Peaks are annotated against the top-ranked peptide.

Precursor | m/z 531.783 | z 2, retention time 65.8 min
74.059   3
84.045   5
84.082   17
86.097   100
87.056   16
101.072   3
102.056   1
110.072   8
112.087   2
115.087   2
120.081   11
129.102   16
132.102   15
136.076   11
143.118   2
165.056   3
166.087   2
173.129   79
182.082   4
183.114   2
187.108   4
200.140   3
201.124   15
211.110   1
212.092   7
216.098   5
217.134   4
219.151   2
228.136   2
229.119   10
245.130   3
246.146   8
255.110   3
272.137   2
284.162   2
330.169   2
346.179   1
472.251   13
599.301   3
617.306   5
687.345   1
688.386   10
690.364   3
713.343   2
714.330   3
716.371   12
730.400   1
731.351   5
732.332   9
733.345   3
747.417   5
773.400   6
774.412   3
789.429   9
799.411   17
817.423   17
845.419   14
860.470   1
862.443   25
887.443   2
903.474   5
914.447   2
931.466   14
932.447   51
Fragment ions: 132.102 is y1+ +L; 246.146 is y2+ +N; 747.417 is y6+; 862.443 is y7+ +D; 201.124 is b2+ +SL; 472.251 is b4+ +DR; 716.371 is b6+ +PF; 817.423 is b7+ +T; 931.466 is b8+ +N; 228.136 is y2-H2O+; 229.119 is y2-NH3+; 330.169 is y3-NH3+; 845.419 is y7-NH3+; 183.114 is b2-H2O+; 799.411 is b7-H2O+; 914.447 is b8-NH3+; 173.129 is a2+; 789.429 is a7+; 903.474 is a8+; 216.098 is internal TN; 217.134 is internal PF-CO; 245.130 is internal PF; 272.137 is internal DR; 346.179 is internal PFT; 74.059 is imm(T); 86.097 is imm(L/I); 87.056 is imm(N); 112.087 is imm(R-NH3); 120.081 is imm(F)
Proposed sequence: SLDRPFTNL (confidence 99%)
Mods: none
Molecular formula: C47H75N13O15
Calculated monoisotopic mass: 1061.5506 Da
Intensity explained: 67%
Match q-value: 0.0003
From protein: Dolichyl-diphosphooligosaccharide--protein glycosyltransferase subunit 2 (RPN2, P04844)
Location: 40-48
Species: Homo sapiens
Precursor neutral mass: 1061.551 Da

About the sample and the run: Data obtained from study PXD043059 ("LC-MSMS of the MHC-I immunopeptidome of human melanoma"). Taxonomy: Homo sapiens. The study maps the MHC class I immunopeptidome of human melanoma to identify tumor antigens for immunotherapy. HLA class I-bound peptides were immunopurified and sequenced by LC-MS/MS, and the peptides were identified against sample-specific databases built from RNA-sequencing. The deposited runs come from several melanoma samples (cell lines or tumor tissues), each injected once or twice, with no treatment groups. Experimental condition: extract: MHC class I immunoprecipitated peptides. The samples were not digested with a protease. These spectra were measured on orbitrap.